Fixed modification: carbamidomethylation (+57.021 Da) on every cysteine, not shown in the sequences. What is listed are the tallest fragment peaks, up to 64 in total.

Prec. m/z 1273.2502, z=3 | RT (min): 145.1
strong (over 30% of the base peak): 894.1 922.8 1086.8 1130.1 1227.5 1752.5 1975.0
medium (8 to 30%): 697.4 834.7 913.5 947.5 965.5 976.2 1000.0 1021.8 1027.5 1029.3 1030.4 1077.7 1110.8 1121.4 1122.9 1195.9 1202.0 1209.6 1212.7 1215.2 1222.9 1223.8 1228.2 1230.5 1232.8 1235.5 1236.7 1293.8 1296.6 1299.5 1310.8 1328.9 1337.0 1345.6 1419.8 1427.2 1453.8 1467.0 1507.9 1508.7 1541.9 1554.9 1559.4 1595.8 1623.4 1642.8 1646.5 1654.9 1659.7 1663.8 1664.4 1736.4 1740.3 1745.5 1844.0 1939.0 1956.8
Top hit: SIQYTDAGEYVCTASNTIGQDSQSMYLEVQYAPK (strong)
Modified residues: only the fixed ones
Formula: C164H249N41O60S2
Mass error: +4.0 ppm
Backbone bonds with an ion: 12 of 33
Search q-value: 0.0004
Species: Bos taurus
Residues the ladder does not order: S1-Q3, T5-E9, Y10-V11, C12-A14, N16-I18, Q20-Q23, S24-M25, Y26-L27, E28-Y31, A32-K34
Identified fragments:
834.7  y7
894.1  y15 2+
922.8  b17-H2O 2+ or y16 2+
947.5  y8 or b9-H2O
965.5  b9
1086.8  y19 2+
1110.8  y9
1130.1  y20 2+
1209.6  b11-H2O
1223.8  y10-H2O
1227.5  b11
1236.7  b23-H2O 2+
1296.6  y23 2+
1310.8  y11-H2O
1328.9  y11
1345.6  y24 2+ or b25-H2O 2+
1427.2  y25 2+ or b26-H2O 2+
1663.8  y30 2+
1745.5  y31 2+
1752.5  b31 2+
1844.0  y16
1975.0  b18

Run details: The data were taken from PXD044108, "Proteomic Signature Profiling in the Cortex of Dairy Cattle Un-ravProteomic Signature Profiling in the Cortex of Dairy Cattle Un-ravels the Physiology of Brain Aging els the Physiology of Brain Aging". The sample material stems from Bos taurus. Sample conditions: material: brain cortex; health: healthy; treatment: aged (16-24 years). The digesting enzyme was trypsin. Fragmentation by CID; spectra measured on LTQ Orbitrap. Low-resolution MS/MS; allow 0.5 m/z on fragment masses.